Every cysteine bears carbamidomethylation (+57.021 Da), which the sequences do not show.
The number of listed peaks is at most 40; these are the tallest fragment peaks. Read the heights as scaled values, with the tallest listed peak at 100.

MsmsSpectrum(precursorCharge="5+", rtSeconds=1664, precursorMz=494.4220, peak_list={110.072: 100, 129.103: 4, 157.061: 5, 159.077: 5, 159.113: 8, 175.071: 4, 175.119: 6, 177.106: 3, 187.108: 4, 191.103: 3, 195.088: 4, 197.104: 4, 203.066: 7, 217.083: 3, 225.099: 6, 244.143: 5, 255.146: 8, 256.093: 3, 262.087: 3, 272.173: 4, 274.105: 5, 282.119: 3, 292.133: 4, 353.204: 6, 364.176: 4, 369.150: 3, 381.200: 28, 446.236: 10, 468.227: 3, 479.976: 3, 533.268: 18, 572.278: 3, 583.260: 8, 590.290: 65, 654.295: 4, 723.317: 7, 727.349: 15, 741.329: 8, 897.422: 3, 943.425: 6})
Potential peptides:
1) RSHSDASVGSHSSTESEHGSSSPR: secure, 99%
Mods: none
Elemental formula: C95H150N36O42
Precursor mass error: +1.1 ppm
Bond coverage: 13 of 23
Order taken from the database: R1-S2, S4-D5, V8-G9, S10-E15, S16-E17
Matched peaks: H immonium = 110.072; internal SS-H2O = 157.061; internal AS = 159.077; internal SV-CO = 159.113; internal SS = 175.071; y1 = 175.119; internal SV = 187.108; b3^2 = 191.103; b5^3 = 195.088; internal SH-CO = 197.104; internal SD = 203.066; internal ES = 217.083; internal SH = 225.099; b2 = 244.143; y2-NH3 = 255.146; internal SDA-H2O = 256.093; y2 = 272.173; internal SDA = 274.105; internal GSH = 282.119; b5^2 = 292.133; a3 = 353.204; y7^2 = 364.176; internal GSHS = 369.150; b3 = 381.200; y4 = 446.236; y5 = 533.268; y6-H2O = 572.278; b5 = 583.260; y6 = 590.290; b6 = 654.295; b7-H2O = 723.317; y7 = 727.349; b7 = 741.329; b9 = 897.422; y9 = 943.425

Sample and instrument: Sample source (organism): Homo sapiens. Recorded for this sample: strain: HEK293T; material: cells; method: Q Exactive, data-dependent MS/MS. The proteins had been digested by trypsin. The technique used to fragment the peptides was HCD.